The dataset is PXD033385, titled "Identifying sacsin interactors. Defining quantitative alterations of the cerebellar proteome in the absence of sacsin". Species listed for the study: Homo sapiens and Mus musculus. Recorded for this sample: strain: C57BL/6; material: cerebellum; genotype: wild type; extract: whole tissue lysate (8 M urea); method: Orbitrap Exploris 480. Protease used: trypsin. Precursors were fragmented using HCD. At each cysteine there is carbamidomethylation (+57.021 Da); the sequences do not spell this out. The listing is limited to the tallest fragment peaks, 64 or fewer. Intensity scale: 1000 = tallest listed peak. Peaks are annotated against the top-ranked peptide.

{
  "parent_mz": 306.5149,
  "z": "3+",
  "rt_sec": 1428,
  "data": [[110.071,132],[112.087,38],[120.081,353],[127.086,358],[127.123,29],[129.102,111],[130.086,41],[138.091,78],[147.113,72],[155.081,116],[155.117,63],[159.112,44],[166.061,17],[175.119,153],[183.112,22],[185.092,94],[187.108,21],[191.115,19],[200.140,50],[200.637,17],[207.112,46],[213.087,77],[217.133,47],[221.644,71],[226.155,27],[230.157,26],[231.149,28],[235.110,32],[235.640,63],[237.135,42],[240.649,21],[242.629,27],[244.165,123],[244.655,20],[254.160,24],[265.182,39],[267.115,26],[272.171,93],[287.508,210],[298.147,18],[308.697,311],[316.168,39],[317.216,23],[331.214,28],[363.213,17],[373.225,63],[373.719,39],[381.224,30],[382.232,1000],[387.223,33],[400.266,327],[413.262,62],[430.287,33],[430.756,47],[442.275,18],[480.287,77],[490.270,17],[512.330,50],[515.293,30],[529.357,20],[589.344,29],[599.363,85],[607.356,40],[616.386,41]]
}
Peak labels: Imm-R-NH3 = 112.087 | Imm-F = 120.081 | a2 = 127.086 | b2 = 155.081 | int. SV-CO = 159.112 | y1 = 175.119 | int. SV = 187.108 | y4(2+) = 265.182 | y7(3+) = 287.508 | y5(2+) = 308.697 | y2 = 331.214 | b7-H2O(2+) = 363.213 | y6-H2O(2+) = 373.225 | y6-NH3(2+) = 373.719 | y6(2+) = 382.232 | y3-NH3 = 413.262 | y3 = 430.287 | y7(2+) = 430.756 | int. SVVR = 442.275 | y4-NH3 = 512.330 | y4 = 529.357 | y5-NH3 = 599.363 | y5 = 616.386
Suggested sequence: GPFSVVRR
Chance of being right: 0.99
Modified residues: none | Calculated monoisotopic mass: 916.5243 Da | Mass error: -1.5 ppm | Explained intensity: 59% | Bonds covered: 7 of 7